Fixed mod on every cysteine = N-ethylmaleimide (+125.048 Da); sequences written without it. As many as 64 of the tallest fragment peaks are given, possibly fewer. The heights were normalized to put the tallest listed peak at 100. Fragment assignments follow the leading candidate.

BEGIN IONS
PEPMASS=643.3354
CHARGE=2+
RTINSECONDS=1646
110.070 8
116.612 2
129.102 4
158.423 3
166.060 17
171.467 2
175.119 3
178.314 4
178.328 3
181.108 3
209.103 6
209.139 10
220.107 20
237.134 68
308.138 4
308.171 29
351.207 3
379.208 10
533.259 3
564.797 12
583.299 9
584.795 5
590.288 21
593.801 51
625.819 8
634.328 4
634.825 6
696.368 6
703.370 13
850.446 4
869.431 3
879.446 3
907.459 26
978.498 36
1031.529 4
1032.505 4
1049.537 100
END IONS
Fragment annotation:
y(11) 1049.54
b(2) 237.13
y(12)^2 593.80
y(10) 978.50
b(3) 308.17
y(9) 907.46
y(6) 590.29
y(7) 703.37
a(2) 209.14
b(4) 379.21
b(6) 583.30
imm(H) 110.07
parent-NH3^2 634.83
HA internal 209.10
y(12)-H2O^2 584.80
y(11)-NH3 1032.51
y(11)-H2O 1031.53
y(1)-H2O 129.10
parent-H2O^2 634.33
y(8) 850.45
HA-CO internal 181.11
y(5) 533.26
Ranked matches:
- VHAAGFIGGNNTK: 99%
Elemental formula: C56H88N18O17; Precursor mass error: -1.0 ppm; Bonds covered: 8 of 12; Measured neutral mass: 1284.656 Da; Peptide ends: one end was not made by the enzyme; Order taken from the database: G9-K13

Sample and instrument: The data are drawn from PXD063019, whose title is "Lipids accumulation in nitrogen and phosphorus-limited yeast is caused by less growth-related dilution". Species in the dataset: Yarrowia lipolytica and Rhodotorula toruloides. Recorded for this sample: strain: IFO0880; material: cells; method: label-free data-dependent acquisition, Orbitrap Fusion Lumos. Digestion of the proteins employed trypsin. The fragmentation method was HCD.